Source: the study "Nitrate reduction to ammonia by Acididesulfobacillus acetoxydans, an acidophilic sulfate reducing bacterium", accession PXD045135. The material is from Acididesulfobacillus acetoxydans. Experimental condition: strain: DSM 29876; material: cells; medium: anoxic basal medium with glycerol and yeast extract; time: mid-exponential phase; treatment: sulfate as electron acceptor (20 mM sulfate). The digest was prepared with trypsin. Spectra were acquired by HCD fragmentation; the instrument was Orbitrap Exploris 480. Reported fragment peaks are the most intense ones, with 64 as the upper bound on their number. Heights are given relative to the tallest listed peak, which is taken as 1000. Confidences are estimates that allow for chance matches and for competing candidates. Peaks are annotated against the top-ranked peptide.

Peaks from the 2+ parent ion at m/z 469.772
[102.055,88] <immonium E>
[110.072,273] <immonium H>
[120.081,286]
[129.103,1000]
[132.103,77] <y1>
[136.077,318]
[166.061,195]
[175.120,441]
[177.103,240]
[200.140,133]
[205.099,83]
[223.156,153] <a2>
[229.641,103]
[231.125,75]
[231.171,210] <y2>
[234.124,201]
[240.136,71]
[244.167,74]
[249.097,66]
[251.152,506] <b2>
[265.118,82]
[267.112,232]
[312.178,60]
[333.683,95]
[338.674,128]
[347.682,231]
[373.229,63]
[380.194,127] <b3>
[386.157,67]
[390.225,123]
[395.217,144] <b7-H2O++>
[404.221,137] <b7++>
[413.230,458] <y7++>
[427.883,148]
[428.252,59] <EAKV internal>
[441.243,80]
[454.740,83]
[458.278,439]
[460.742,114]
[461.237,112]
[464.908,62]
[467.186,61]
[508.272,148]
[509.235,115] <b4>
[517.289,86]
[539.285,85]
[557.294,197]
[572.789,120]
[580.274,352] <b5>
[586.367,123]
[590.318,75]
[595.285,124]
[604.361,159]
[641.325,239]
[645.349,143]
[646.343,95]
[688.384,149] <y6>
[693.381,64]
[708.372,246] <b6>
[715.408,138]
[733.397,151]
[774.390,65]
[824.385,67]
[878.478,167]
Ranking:
  LHEEAKVL: 0.99
Modifications: none
Elemental formula: C42H71N11O13
Monoisotopic mass: 937.5233 Da
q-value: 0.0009
Neutral mass: 937.529 Da
Cleavage: one end was not made by the enzyme
Residues the ladder does not order: none